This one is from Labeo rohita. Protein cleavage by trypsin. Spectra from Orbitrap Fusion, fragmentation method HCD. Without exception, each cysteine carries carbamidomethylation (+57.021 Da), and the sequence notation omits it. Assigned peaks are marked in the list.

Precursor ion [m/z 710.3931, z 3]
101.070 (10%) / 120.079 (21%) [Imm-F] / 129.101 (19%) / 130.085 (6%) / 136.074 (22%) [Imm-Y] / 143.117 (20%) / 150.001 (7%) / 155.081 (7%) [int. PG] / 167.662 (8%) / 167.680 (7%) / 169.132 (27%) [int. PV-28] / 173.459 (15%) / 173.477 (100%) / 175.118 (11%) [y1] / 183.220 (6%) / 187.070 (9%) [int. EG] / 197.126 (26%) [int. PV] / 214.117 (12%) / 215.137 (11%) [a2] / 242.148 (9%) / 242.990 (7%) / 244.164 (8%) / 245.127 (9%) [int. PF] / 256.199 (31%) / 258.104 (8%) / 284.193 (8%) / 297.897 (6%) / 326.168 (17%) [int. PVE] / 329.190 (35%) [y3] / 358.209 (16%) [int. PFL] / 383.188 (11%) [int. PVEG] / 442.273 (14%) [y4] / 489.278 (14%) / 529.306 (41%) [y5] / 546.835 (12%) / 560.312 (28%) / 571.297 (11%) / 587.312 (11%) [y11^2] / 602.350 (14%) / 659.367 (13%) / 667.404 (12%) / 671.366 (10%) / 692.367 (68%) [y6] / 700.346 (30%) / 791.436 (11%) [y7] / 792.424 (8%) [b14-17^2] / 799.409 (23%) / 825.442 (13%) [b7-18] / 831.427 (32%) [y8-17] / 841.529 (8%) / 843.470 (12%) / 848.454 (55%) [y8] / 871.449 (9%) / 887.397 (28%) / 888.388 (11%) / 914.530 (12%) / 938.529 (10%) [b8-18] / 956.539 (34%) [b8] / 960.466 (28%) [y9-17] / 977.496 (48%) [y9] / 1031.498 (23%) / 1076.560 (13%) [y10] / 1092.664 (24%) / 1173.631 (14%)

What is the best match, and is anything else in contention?
ELDKPFLLPVEGVYSIPGR [99%]